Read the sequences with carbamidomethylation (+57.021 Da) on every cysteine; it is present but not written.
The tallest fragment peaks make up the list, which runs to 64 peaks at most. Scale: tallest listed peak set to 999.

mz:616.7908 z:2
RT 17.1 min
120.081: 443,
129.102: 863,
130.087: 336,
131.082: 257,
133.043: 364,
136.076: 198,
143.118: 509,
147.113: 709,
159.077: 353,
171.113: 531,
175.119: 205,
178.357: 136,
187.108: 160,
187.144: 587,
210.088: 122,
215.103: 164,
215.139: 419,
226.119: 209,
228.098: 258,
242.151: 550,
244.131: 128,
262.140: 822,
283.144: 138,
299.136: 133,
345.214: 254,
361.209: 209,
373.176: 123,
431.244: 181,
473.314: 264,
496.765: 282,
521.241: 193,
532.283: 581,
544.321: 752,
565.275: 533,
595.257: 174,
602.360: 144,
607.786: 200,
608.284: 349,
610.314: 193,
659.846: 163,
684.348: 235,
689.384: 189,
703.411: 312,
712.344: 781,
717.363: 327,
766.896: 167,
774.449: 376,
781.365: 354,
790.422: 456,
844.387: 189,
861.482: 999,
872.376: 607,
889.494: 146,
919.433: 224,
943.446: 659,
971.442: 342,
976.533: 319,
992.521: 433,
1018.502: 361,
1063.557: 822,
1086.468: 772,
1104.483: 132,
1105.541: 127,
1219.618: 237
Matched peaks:
147.113: y(1)
262.140: y(2)
361.209: y(3)
521.241: y(4)
565.275: b(5)
283.144: b(5)++
712.344: b(6)
872.376: b(7)
971.442: b(8)
1086.468: b(9)
129.102: y(1)-H2O
130.087: y(1)-NH3
244.131: y(2)-H2O
684.348: a(6)
943.446: a(8)
607.786: p-H2O++
608.284: p-NH3++
120.081: F immonium
133.043: C(cam) immonium
136.076: Y immonium
Likeliest peptide: RSGTYFCVDK - 0.99
Modifications: only the fixed ones
Calculated monoisotopic mass: 1231.5656 Da
Precursor error: +1.2 ppm
Intensity explained: 39%
Bonds covered: 5 of 9
Protein's organism: Arabidopsis thaliana
Neutral mass: 1231.567 Da
Residues whose order the peaks leave open: R1-Y5

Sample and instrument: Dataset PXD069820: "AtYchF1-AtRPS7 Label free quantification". This one is from Arabidopsis thaliana. The sample: material: whole seedlings; time: 11 days old. Proteolysis: trypsin. Note that the data were acquired on Orbitrap Fusion Lumos with HCD fragmentation.